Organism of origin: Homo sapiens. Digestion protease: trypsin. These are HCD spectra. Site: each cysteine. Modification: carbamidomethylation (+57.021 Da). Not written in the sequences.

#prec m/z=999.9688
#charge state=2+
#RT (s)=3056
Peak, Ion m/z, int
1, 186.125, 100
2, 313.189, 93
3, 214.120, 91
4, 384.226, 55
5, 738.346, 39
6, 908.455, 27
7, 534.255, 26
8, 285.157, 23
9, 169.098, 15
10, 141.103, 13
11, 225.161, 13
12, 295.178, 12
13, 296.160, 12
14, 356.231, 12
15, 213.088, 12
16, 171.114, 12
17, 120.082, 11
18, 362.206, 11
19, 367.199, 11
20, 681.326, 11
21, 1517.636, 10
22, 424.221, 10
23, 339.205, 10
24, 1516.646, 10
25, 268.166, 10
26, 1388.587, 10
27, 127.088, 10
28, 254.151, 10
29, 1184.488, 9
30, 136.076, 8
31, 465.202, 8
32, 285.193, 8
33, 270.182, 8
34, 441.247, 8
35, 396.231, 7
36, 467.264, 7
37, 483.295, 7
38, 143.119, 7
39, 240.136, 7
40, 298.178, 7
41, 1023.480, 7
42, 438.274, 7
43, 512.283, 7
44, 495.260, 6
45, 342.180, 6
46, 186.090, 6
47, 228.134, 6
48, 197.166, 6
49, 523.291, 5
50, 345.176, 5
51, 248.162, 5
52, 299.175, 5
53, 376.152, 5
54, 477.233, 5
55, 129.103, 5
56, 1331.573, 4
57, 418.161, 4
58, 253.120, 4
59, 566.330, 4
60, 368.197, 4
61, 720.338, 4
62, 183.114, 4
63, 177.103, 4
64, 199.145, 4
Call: NVVAVGAGFCDGLGFGDNTK via the M+1 peak
How sure: 90%
Elemental formula: C86H132N24O29S; Calculated mass: 1996.9313 Da; Protein's organism: Homo sapiens; Measured neutral mass: 1997.923 Da (M+1 peak); Order taken from the database: N1-V2, G6-C10, G12-L13, T19-K20
Fragment assignments:
120.082,immonium F
129.103,y(1)-H2O
143.119,internal-VA-CO
171.114,internal-VA
186.090,internal-GAG
186.125,a(2)
199.145,internal-VV
214.120,b(2)
228.134,internal-AVG
248.162,y(2)
270.182,internal-VVA
285.157,internal-VGAG
285.193,a(3)
295.178,b(3)-H2O
296.160,b(3)-NH3
299.175,internal-AVGA
313.189,b(3)
345.176,y(3)-NH3
356.231,a(4)
362.206,y(3)
367.199,b(4)-NH3
384.226,b(4)
477.233,y(4)
483.295,b(5)
523.291,b(6)-NH3
534.255,y(5)
681.326,y(6)
720.338,y(7)-H2O
738.346,y(7)
908.455,y(9)
1023.480,y(10)